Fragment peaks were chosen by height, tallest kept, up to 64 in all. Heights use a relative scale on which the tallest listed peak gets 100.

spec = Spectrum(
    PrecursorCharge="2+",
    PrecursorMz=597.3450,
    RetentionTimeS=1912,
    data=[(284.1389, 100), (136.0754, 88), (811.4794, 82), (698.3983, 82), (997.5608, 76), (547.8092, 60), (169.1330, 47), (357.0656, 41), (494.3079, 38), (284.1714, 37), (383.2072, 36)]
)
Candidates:
  VPWIGFPLHK [near certain]
Modified residues: none; Chemical formula: C61H88N14O11; Monoisotopic mass: 1192.6757 Da; Explained intensity: 81%; Protein's organism: Escherichia coli; Observed mass: 1192.675 Da; Cleavage: one end was not made by the enzyme; Stretches of unproven order: G5-F6, P7-L8, H9-K10
Peak identities: 169.13 [a2]; 284.14 [int. PW]; 284.17 [y2]; 383.21 [b3]; 494.31 [y4]; 547.81 [y9^2+]; 698.40 [y6]; 811.48 [y7]; 997.56 [y8]

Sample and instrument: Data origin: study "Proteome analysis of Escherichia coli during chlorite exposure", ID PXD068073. Species: Escherichia coli. The digesting enzyme was trypsin. Instrument: Orbitrap Astral.